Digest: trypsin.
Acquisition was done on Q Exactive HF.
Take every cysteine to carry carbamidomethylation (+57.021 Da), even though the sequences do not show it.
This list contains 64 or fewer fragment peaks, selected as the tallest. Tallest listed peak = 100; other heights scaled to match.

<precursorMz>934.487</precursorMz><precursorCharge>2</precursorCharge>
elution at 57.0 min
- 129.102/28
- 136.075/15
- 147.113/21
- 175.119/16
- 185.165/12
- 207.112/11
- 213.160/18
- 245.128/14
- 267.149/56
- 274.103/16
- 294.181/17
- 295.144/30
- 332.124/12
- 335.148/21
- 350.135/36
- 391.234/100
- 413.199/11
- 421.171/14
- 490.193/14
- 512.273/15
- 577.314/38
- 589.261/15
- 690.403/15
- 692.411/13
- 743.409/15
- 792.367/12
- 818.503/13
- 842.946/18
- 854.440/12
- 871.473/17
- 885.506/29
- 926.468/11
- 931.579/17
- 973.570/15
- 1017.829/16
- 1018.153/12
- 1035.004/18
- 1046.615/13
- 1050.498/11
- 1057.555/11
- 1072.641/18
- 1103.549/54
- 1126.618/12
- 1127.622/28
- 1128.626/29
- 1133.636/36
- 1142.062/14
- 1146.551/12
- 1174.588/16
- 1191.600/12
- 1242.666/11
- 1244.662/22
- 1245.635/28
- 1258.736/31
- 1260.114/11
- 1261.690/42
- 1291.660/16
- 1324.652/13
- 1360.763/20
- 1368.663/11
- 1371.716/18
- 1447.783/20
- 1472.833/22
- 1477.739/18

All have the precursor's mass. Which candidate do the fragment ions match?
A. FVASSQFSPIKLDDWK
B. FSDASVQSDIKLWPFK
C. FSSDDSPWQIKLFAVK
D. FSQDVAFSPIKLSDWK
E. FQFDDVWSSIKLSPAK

Answer: B

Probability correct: 0.99
Fragment matches: 129.10 is y1-H2O | 147.11 is y1 | 207.11 is a2 | 274.10 is int SDA | 294.18 is y2 | 332.12 is b3-H2O | 350.14 is b3 | 391.23 is y3 | 421.17 is b4 | 490.19 is b5-H2O | 577.31 is y4 | 589.26 is b6-H2O | 690.40 is y5 | 818.50 is y6 | 931.58 is y7 | 1046.62 is y8 | 1133.64 is y9 | 1244.66 is y10-NH3 | 1261.69 is y10 | 1291.66 is b12 | 1360.76 is y11 | 1447.78 is y12 | 1477.74 is b13
Further peaks fit a co-eluting peptide: VPTVDVSVVDLTVRLEK (2+, m/z 935.04): 512.27 is b5 | 973.57 is y8 | 1072.64 is y9 | 1258.74 is y11 | 1472.83 is y13